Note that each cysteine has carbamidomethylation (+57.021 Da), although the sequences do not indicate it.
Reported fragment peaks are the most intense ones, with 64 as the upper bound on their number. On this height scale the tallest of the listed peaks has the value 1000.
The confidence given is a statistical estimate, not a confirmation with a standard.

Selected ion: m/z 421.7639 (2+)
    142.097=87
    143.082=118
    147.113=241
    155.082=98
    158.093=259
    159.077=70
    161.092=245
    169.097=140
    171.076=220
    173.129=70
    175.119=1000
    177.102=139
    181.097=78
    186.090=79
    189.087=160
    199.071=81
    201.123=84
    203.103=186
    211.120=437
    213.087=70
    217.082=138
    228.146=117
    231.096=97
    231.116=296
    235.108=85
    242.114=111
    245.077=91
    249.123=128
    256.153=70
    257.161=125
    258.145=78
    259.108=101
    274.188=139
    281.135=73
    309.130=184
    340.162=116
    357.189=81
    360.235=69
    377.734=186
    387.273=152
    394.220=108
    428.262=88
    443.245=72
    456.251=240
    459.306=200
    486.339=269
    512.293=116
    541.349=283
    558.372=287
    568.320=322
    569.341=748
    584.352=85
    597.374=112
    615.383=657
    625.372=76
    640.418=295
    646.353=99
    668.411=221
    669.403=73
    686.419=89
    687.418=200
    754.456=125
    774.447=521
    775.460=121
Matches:
- AREVLVR: 99%
Formula: C36H67N13O10
Calculated mass: 841.5134 Da
Intensity explained: 45%
Cleavages seen: 5 of 6
Protein: Hexokinase-2 (HK2, A2PYL6)
Position in protein: 352-358
Matched peaks: 158.093 = y1-NH3+, 175.119 = y1+, 211.120 = b2-NH3+, 228.146 = b2+, 257.161 = y2-NH3+, 274.188 = y2+, 340.162 = b3-NH3+, 357.189 = b3+, 377.734 = y6-NH3++, 387.273 = y3+, 486.339 = y4+, 541.349 = a5+, 569.341 = b5+, 597.374 = y5-H2O+, 615.383 = y5+, 640.418 = a6+, 668.411 = b6+, 754.456 = y6-NH3+

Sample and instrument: The sample under study is from Equus caballus. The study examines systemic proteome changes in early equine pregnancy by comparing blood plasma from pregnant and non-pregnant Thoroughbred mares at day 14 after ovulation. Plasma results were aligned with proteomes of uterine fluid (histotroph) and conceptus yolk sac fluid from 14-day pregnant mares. Digestion enzyme: trypsin. Tandem mass spectra were obtained by HCD.